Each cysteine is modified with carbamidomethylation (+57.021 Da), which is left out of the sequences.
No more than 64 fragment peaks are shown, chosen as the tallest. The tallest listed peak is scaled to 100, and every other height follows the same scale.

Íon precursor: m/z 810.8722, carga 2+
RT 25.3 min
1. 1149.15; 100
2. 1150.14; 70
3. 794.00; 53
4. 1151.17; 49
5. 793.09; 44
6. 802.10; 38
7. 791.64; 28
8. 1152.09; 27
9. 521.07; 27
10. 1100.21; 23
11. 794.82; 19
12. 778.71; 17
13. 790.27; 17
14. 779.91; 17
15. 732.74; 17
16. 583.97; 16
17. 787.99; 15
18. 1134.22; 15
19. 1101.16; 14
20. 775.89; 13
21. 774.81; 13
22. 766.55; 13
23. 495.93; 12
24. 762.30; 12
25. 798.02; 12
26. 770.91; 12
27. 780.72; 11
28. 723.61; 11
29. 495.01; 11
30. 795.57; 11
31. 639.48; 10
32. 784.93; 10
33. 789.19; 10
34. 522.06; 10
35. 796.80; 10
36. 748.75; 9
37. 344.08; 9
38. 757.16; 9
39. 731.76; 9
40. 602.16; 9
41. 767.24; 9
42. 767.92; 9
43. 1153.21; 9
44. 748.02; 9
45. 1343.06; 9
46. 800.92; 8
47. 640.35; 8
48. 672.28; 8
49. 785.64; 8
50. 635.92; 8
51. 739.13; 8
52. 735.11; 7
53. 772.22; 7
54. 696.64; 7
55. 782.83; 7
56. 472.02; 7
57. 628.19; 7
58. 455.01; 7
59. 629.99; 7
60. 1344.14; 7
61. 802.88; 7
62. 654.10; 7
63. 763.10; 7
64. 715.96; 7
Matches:
- SAANKPGMEVDNEMK (prob. 0.99)
Mods: none
Cleavages seen: 9 of 14
Precursor neutral mass: 1619.730 Da
Assignments: b4 at 344.08, b5-NH3 at 455.01, b5 at 472.02, y4 at 521.07, y4 isotope at 522.06, y5 at 635.92, b13^2 at 672.28, y13^2 at 731.76, y6 at 735.11, b8-H2O at 739.13, b8 at 757.16, y14^2 at 767.24, prec-H2O^2 at 802.10, b11 at 1100.21, b11 isotope at 1101.16, y10 at 1149.15, y10 isotope at 1150.14

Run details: The sample was digested using trypsin. Fragmentation: CID. Fragment masses are of low resolution, good to about 0.5 m/z.